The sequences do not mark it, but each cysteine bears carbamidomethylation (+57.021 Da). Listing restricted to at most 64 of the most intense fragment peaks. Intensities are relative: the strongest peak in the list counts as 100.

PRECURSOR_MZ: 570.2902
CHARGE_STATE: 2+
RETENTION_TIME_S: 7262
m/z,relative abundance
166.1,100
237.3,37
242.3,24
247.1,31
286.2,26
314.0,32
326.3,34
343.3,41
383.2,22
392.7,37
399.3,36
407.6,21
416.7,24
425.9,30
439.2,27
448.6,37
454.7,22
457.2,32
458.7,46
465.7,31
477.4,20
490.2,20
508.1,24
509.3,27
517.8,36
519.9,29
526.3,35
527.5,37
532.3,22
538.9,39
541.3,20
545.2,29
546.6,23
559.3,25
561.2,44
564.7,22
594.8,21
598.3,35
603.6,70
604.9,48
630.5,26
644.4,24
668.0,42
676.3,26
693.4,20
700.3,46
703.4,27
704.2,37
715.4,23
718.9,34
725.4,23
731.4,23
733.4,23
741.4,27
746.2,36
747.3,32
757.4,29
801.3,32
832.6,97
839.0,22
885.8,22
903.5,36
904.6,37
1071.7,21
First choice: VGEIFSAAGAAF, 99%
Formula: C53H78N12O16
Precursor mass error: -0.0 ppm
Bonds covered: 6 of 11
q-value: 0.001
Fragment assignments:
m/z 166.1: y1
m/z 832.6: b9
m/z 561.2: precursor-H2O++
m/z 237.3: y2
m/z 903.5: b10
m/z 399.3: b4
m/z 757.4: b8-H2O
m/z 741.4: y8
m/z 286.2: b3
m/z 546.6: b5

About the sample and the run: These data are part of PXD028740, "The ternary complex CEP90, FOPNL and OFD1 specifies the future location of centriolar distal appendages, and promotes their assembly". Organism(s): Homo sapiens. Experimental condition: strain: HEK293 Flp-In T-REx; material: centrosome-nucleus complexes; extract: streptavidin pull-down (BioID). Digestion enzyme: trypsin. Fragmentation: CID; instrument: Orbitrap Fusion. Expect fragment mass errors of up to 0.5 m/z.